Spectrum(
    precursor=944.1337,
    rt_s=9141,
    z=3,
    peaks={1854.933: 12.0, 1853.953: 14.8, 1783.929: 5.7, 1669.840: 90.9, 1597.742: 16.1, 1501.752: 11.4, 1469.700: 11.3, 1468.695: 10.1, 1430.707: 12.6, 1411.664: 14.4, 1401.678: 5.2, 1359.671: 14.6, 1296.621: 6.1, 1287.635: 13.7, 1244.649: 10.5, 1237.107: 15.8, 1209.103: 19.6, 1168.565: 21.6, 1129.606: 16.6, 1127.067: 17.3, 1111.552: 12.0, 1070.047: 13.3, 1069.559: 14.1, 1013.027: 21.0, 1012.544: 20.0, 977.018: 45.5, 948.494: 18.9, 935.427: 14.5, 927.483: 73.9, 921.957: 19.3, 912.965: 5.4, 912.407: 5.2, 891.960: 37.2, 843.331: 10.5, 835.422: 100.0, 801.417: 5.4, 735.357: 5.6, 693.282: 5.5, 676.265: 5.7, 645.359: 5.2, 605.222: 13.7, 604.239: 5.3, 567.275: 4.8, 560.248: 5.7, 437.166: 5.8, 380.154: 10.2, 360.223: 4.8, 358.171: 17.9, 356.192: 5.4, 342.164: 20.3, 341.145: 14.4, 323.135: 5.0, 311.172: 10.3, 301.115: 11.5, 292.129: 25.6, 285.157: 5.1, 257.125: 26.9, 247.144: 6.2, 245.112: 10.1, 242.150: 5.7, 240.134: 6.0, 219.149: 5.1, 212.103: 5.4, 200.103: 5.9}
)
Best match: GQATGYDNAVALPAAADDEEIIRENVK
ID confidence: 0.99
Mods: none; Molecular formula: C120H192N34O45; Share of listed intensity explained: 64%; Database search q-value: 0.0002; Neutral mass: 2829.379 Da; Order not shown by the fragments: G1-A3, G5-Y6, P13-A14, E19-I22, R23-E24, N25-K27
Peaks accounted for: y3 at 360.223, y5 at 645.359, y9 at 1129.606, y10 at 1244.649, y11 at 1359.671, y12 at 1430.707, y13 at 1501.752, y15 at 1669.840, y15^2 at 835.422, y16^2 at 891.960, y17 at 1853.953, y17^2 at 927.483, y18^2 at 977.018, y19^2 at 1012.544, y20^2 at 1069.559, y21^2 at 1127.067, y23^2 at 1237.107, y24^2 at 1287.635, b3 at 257.125, b4 at 358.171, b7 at 693.282, b4-NH3 at 341.145, b6-H2O at 560.248, b7-NH3 at 676.265, int. QA at 200.103, int. PAA at 240.134, int. AVA at 242.150, int. NAV at 285.157, int. DNA at 301.115, int. PAAA at 311.172, int. NAVA at 356.192, int. TGYD at 437.166

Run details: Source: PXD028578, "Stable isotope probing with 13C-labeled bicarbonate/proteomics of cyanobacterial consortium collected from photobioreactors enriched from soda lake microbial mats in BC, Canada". This sample is of Phormidium sp. OSCR origin. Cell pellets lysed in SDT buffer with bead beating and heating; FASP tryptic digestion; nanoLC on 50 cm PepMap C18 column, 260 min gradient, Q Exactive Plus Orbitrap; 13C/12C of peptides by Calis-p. Recorded for this sample: material: cell pellet; treatment: 13C-bicarbonate (2% 13C); setting: stirred photobioreactor, 16:8 h light:dark. Protease for the digest: trypsin. The spectra were recorded with HCD fragmentation.